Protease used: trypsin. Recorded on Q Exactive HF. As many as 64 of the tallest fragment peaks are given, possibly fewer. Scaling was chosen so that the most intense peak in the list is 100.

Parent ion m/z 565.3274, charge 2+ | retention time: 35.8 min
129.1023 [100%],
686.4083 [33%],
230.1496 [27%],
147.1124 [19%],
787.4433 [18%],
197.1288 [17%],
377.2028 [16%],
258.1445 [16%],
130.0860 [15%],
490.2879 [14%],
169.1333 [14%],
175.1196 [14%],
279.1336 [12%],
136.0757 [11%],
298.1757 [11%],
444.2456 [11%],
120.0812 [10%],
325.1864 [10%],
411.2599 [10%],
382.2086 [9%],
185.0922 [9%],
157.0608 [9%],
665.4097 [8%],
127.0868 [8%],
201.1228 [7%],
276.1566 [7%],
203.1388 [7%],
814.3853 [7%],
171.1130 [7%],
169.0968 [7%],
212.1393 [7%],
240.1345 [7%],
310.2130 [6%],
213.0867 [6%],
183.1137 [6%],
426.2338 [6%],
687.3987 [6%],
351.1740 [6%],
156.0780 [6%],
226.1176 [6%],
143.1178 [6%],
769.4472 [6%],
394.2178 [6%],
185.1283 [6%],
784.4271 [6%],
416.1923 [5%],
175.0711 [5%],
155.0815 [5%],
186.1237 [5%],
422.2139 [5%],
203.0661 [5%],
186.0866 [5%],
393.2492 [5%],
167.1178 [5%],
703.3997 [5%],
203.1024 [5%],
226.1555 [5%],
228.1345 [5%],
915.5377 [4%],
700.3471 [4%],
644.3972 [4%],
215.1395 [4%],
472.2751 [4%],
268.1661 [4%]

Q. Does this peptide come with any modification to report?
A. Yes, list acetylation on the N-terminus.

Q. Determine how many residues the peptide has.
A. 10 residues long.

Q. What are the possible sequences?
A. [Acetyl]-ATKTPVLTEK
Posterior probability: 0.99
Runners-up: none

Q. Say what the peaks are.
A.
129.1023 → y1-18
686.4083 → y6
147.1124 → y1
377.2028 → y3
258.1445 → y2-18
130.0860 → y1-17
490.2879 → y4
298.1757 → TPV internal
444.2456 → b4
325.1864 → b3-18
411.2599 → TPVL internal
276.1566 → y2
310.2130 → PVL internal
426.2338 → b4-18
769.4472 → y7-18
915.5377 → y8
472.2751 → y4-18

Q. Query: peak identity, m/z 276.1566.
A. What appears at m/z 276.1566 is y2, namely the last 2 residues (EK), charge 1+.